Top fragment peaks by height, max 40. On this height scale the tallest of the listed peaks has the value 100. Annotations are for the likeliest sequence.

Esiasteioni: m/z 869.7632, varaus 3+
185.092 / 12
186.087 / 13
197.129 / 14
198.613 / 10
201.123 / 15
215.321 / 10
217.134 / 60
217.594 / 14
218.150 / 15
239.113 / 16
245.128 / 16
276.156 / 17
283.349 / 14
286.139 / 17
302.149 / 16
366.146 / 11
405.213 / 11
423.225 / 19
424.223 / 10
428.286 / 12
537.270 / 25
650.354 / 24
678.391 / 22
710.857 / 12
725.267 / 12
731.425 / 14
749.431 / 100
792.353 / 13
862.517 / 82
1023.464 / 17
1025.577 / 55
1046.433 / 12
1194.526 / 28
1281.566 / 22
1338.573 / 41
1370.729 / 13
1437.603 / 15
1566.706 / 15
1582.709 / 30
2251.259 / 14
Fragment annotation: {"276.156": "y2+", "423.225": "y3+", "537.270": "y4+", "650.354": "y5+", "1023.464": "y8+", "1194.526": "y10+", "1281.566": "y11+", "1338.573": "y12+", "1582.709": "y14+", "678.391": "b6+", "749.431": "b7+", "862.517": "b8+", "1025.577": "b9+", "405.213": "y3-H2O+", "217.134": "b4-H2O++", "731.425": "b7-H2O+", "201.123": "int(TV)", "239.113": "int(HT)", "245.128": "int(PF)", "302.149": "int(PFG)"}
Call: VLHTVQALYPFGSGNDEELNFEK
P(correct): 99%
Formula: C118H175N29O38; Precursor error: +1.0 ppm; Backbone bonds with an ion: 12 of 22; Organism: Dicentrarchus labrax; Stretches of unproven order: V1-Q6, P10-F11, G14-N15, D16-E18, E22-K23

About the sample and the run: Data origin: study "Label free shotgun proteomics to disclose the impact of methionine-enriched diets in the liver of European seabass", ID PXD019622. Sample origin: Dicentrarchus labrax. Recorded for this sample: material: liver; time: 85 days of feeding. Peptides were generated by digestion with trypsin. These spectra were measured on Q Exactive.